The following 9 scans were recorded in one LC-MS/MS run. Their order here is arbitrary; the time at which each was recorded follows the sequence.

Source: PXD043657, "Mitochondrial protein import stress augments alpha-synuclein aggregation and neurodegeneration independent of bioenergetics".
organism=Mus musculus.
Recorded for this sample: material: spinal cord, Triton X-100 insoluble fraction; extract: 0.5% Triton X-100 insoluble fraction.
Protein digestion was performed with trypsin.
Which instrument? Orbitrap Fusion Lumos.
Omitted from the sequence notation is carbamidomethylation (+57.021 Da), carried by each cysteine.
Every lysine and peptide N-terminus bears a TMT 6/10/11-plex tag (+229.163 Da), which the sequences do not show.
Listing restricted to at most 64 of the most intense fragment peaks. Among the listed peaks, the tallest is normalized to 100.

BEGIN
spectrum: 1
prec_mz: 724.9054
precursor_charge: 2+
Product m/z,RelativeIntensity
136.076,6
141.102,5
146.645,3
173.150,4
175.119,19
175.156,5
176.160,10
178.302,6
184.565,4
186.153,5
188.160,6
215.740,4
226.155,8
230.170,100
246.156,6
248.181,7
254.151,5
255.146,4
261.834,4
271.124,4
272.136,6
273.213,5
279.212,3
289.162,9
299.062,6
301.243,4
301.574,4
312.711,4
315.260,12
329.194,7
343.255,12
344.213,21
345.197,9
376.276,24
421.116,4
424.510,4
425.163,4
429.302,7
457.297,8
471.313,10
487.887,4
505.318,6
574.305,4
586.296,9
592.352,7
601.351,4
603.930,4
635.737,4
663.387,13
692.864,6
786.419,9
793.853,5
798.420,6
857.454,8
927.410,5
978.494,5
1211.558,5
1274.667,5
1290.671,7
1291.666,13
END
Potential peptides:
#1 IQGEEASEK - 99%
Interpreted peaks: 376.28 y1+; 505.32 y2+; 592.35 y3+; 663.39 y4+; 978.49 y7+; 343.26 b1+; 471.31 b2+; 786.42 b5+; 857.45 b6+; 315.26 a1+; 230.17 tag ion
tR = 47.7 min

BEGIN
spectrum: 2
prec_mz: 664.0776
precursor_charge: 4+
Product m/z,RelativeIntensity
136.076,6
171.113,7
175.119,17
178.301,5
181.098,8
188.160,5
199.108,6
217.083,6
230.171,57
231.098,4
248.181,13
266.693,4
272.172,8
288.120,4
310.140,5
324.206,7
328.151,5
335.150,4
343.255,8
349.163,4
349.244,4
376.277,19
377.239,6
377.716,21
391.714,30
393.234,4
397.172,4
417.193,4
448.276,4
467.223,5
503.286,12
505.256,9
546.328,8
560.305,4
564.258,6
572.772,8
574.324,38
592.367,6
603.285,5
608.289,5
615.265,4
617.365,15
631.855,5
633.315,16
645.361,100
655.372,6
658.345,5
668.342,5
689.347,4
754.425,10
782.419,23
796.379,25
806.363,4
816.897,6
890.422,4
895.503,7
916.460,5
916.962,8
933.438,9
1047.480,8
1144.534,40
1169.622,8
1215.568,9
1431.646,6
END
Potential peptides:
#1 ICAAHLPTESEAPNHYQAVCR - 99%
Interpreted peaks: 175.12 y1+; 335.15 y2+; 505.26 y4+; 633.32 y5+; 796.38 y6+; 933.44 y7+; 467.22 y7++; 1047.48 y8+; 1144.53 y9+; 572.77 y9++; 1215.57 y10+; 608.29 y10++; 1431.65 y12+; 343.26 b1+; 503.29 b2+; 574.32 b3+; 645.36 b4+; 782.42 b5+; 391.71 b5++; 895.50 b6+; 417.19 y3-NH3+; 564.26 y9-NH3++; 546.33 a3+; 617.37 a4+; 754.43 a5+; 171.11 internal AV; 181.10 internal PT-H2O; 199.11 internal PT; 217.08 internal ES; 231.10 internal TE; 288.12 internal SEA; 310.14 internal PTE-H2O; 328.15 internal PTE; 349.16 internal PNH; 615.27 internal PTESEA; 136.08 immonium Y; 230.17 tag ion
tR = 71.9 min

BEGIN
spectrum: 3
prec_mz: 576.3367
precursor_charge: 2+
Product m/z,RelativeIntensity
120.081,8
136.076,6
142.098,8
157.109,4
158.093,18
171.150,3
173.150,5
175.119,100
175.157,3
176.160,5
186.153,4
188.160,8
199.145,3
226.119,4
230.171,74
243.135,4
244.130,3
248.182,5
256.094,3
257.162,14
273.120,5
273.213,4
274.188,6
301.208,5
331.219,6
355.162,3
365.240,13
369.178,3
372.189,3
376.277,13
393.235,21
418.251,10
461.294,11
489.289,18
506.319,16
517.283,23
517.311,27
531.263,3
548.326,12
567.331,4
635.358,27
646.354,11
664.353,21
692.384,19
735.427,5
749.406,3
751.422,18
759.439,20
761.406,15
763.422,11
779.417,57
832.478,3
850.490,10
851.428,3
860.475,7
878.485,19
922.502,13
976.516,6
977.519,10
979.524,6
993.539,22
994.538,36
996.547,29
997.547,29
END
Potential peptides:
#1 YLEGSVVR - 99%
Interpreted peaks: 175.12 y1+; 274.19 y2+; 517.31 y5+; 646.35 y6+; 759.44 y7+; 393.24 b1+; 506.32 b2+; 635.36 b3+; 692.38 b4+; 779.42 b5+; 878.49 b6+; 157.11 y1-H2O+; 158.09 y1-NH3+; 257.16 y2-NH3+; 761.41 b5-H2O+; 860.48 b6-H2O+; 365.24 a1+; 751.42 a5+; 850.49 a6+; 567.33 p-H2O++; 171.15 internal VV-CO; 199.15 internal VV; 226.12 internal GSV-H2O; 243.14 internal LE; 244.13 internal GSV; 136.08 immonium Y; 230.17 tag ion
Further peaks fit a co-eluting peptide: ATDFVVDR (2+, m/z 576.32): 517.28 b3+; 664.35 b4+; 763.42 b5+; 851.43 y7+; 977.52 b7+
tR = 64.0 min

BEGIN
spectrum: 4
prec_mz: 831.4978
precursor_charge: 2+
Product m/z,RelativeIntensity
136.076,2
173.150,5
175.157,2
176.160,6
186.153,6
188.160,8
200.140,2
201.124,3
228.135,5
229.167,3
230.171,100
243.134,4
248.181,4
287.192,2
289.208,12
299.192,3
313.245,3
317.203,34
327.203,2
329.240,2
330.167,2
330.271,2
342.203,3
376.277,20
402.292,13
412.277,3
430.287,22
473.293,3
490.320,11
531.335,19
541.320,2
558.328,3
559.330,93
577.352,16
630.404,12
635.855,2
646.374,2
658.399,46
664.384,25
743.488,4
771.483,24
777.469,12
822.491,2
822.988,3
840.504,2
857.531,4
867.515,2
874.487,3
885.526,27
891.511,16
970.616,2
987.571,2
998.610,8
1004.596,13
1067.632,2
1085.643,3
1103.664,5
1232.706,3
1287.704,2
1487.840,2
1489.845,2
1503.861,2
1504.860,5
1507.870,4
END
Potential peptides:
#1 SLEVLNLSSNK - 99%
Interpreted peaks: 376.28 y1+; 490.32 y2+; 577.35 y3+; 664.38 y4+; 777.47 y5+; 891.51 y6+; 1004.60 y7+; 1103.66 y8+; 1232.71 y9+; 317.20 b1+; 430.29 b2+; 559.33 b3+; 658.40 b4+; 771.48 b5+; 885.53 b6+; 998.61 b7+; 1085.64 b8+; 473.29 y2-NH3+; 646.37 y4-H2O+; 874.49 y6-NH3+; 987.57 y7-NH3+; 412.28 b2-H2O+; 541.32 b3-H2O+; 867.52 b6-H2O+; 1067.63 b8-H2O+; 289.21 a1+; 402.29 a2+; 531.34 a3+; 630.40 a4+; 743.49 a5+; 857.53 a6+; 970.62 a7+; 822.49 p-H2O++; 822.99 p-NH3++; 200.14 internal LN-CO; 201.12 internal LS; 228.14 internal LN; 243.13 internal LE; 327.20 internal VLN; 342.20 internal LEV; 230.17 tag ion
tR = 95.8 min

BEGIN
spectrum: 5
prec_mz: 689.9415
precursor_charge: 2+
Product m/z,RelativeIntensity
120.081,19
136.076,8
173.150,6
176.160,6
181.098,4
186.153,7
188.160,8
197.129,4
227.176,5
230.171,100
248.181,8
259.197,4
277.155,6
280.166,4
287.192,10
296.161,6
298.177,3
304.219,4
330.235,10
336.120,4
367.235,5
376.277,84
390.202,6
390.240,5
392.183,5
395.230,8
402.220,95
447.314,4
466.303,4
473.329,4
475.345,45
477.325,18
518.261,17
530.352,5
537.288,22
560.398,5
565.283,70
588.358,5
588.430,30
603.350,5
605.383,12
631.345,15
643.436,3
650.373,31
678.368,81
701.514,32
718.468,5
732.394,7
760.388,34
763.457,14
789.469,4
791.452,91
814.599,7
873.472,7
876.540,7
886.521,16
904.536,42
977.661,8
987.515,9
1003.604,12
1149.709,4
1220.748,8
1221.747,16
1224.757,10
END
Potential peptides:
#1 GDYILIVK - 99%
Interpreted peaks: 376.28 y1+; 475.35 y2+; 588.43 y3+; 701.51 y4+; 814.60 y5+; 977.66 y6+; 287.19 b1+; 402.22 b2+; 565.28 b3+; 678.37 b4+; 791.45 b5+; 904.54 b6+; 1003.60 b7+; 886.52 b6-H2O+; 259.20 a1+; 537.29 a3+; 650.37 a4+; 763.46 a5+; 876.54 a6+; 227.18 internal IL; 277.16 internal YI; 390.24 internal YIL; 392.18 internal DYI; 136.08 immonium Y; 230.17 tag ion
tR = 103.2 min

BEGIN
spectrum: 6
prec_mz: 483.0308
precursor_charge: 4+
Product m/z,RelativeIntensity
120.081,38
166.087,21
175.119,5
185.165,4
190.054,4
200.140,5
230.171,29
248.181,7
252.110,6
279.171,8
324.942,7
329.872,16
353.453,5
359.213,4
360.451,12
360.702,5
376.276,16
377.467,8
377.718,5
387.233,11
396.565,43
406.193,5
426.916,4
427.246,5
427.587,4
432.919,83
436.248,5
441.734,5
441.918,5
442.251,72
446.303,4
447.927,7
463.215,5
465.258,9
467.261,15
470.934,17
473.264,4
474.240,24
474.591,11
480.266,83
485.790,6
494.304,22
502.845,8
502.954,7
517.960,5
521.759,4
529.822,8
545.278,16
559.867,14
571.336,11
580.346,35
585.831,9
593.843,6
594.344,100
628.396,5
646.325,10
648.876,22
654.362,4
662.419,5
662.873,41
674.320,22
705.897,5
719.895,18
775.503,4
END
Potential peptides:
#1 EDAEHNLVLFRK - 99%
Interpreted peaks: 376.28 y1+; 446.30 y5++; 502.85 y6++; 559.87 y7++; 628.40 y8++; 359.21 b1+; 474.24 b2+; 545.28 b3+; 674.32 b4+; 406.19 b5++; 463.22 b6++; 662.42 y3-NH3+; 775.50 y4-NH3+; 646.33 a4+; 120.08 immonium F; 230.17 tag ion
tR = 82.0 min

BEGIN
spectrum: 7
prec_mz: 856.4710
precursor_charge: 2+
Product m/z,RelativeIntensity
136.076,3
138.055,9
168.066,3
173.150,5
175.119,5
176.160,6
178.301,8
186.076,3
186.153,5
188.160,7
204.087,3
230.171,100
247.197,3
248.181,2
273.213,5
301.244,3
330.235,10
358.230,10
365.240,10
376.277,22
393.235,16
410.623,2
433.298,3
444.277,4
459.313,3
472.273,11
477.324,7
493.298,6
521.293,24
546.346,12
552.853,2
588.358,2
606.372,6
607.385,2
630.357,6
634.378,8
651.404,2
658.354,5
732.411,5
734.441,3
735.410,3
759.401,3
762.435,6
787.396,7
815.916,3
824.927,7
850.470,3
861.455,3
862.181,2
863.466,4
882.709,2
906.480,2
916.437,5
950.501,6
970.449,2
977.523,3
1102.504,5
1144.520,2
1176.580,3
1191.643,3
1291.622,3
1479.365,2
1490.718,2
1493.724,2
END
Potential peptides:
#1 YQLQSQEETK - 99%
Interpreted peaks: 376.28 y1+; 477.32 y2+; 606.37 y3+; 735.41 y4+; 863.47 y5+; 950.50 y6+; 1191.64 y8+; 393.24 b1+; 521.29 b2+; 634.38 b3+; 762.44 b4+; 977.52 b6+; 459.31 y2-H2O+; 588.36 y3-H2O+; 365.24 a1+; 493.30 a2+; 734.44 a4+; 136.08 immonium Y; 230.17 tag ion
Further peaks fit a co-eluting peptide: QNWEEADSM[+15.9949]K (2+, m/z 856.43): 472.27 b2+; 658.35 b3+; 787.40 b4+; 916.44 b5+; 1102.50 b7+
tR = 59.7 min

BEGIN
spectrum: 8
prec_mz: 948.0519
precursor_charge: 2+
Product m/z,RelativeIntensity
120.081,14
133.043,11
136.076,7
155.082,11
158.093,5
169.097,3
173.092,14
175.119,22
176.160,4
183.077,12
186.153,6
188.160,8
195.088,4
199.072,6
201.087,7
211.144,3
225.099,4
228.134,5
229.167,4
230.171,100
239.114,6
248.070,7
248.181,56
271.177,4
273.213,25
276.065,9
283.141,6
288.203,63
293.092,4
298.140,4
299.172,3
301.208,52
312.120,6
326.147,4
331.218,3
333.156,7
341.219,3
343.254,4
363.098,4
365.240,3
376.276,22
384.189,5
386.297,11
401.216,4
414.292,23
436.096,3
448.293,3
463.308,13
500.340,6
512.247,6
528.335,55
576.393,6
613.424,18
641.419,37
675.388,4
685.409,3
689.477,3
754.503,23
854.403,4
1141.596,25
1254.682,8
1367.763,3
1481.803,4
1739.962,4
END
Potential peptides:
#1 AINLLPANTQINDIR - 99%
Interpreted peaks: 175.12 y1+; 288.20 y2+; 1141.60 y10+; 1254.68 y11+; 1367.76 y12+; 1481.80 y13+; 301.21 b1+; 414.29 b2+; 528.34 b3+; 641.42 b4+; 754.50 b5+; 158.09 y1-NH3+; 271.18 y2-NH3+; 675.39 y12-H2O++; 273.21 a1+; 386.30 a2+; 500.34 a3+; 613.42 a4+; 169.10 internal PA; 211.14 internal LP; 228.13 internal IN; 283.14 internal PAN; 341.22 internal INL; 384.19 internal PANT; 512.25 internal PANTQ; 230.17 tag ion
tR = 102.0 min

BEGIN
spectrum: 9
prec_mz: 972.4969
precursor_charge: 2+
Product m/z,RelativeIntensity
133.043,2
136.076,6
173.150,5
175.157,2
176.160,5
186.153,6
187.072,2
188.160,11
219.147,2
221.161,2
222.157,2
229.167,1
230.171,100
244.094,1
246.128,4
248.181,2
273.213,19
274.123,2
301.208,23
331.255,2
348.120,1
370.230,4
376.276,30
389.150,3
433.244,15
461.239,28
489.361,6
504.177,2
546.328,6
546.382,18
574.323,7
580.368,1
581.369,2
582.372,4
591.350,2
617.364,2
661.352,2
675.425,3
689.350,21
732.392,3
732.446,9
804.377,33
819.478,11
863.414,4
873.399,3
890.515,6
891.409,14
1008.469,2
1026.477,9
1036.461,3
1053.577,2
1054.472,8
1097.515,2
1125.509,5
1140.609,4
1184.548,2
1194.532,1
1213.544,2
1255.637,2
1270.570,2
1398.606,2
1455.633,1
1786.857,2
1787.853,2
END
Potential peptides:
#1 ACLDDSYASGEGLK - 99%
Interpreted peaks: 376.28 y1+; 489.36 y2+; 546.38 y3+; 675.43 y4+; 732.45 y5+; 819.48 y6+; 890.52 y7+; 1053.58 y8+; 1140.61 y9+; 1255.64 y10+; 301.21 b1+; 461.24 b2+; 574.32 b3+; 689.35 b4+; 804.38 b5+; 891.41 b6+; 1054.47 b7+; 1125.51 b8+; 1398.61 b11+; 1455.63 b12+; 873.40 b6-H2O+; 1036.46 b7-H2O+; 1194.53 b9-H2O+; 273.21 a1+; 433.24 a2+; 546.33 a3+; 661.35 a4+; 863.41 a6+; 1026.48 a7+; 1097.52 a8+; 187.07 internal GE; 244.09 internal GEG; 246.13 internal CL-CO; 274.12 internal CL; 389.15 internal CLD; 504.18 internal CLDD; 133.04 immonium C(cam); 136.08 immonium Y; 230.17 tag ion
tR = 82.0 min